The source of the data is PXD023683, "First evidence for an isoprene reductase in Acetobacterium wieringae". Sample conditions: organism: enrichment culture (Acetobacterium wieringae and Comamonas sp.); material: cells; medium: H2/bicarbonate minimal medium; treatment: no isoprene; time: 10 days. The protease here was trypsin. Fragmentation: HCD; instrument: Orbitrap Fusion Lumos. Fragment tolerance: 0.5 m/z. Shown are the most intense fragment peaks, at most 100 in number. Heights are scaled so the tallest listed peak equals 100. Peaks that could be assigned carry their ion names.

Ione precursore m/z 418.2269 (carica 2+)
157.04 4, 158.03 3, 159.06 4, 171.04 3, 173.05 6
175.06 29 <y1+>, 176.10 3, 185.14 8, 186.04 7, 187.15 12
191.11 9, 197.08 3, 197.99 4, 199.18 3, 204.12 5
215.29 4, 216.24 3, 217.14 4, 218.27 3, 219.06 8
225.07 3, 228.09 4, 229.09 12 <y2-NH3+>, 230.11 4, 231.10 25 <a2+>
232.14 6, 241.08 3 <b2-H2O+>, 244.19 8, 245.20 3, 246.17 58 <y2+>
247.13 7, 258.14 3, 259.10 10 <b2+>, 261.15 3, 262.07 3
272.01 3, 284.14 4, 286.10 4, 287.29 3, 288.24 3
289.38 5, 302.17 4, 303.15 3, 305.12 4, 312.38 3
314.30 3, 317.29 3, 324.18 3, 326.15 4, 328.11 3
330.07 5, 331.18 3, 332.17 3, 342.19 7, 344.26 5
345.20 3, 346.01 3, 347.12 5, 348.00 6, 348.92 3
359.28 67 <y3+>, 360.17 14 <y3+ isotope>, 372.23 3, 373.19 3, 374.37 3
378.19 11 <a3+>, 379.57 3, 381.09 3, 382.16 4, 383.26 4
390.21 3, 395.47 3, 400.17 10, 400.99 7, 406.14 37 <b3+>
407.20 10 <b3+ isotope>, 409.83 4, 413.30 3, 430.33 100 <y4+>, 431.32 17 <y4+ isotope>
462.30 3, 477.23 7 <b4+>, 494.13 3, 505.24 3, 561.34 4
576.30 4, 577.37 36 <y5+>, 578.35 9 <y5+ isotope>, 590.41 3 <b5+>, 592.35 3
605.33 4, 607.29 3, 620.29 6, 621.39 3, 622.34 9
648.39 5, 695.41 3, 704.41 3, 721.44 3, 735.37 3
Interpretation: (-17.03)-QFFALAR, very strong
Chemical formula: C41H58N10O9; Matched intensity: 57%; Bond coverage: 5 of 6; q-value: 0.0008; Observed mass: 834.439 Da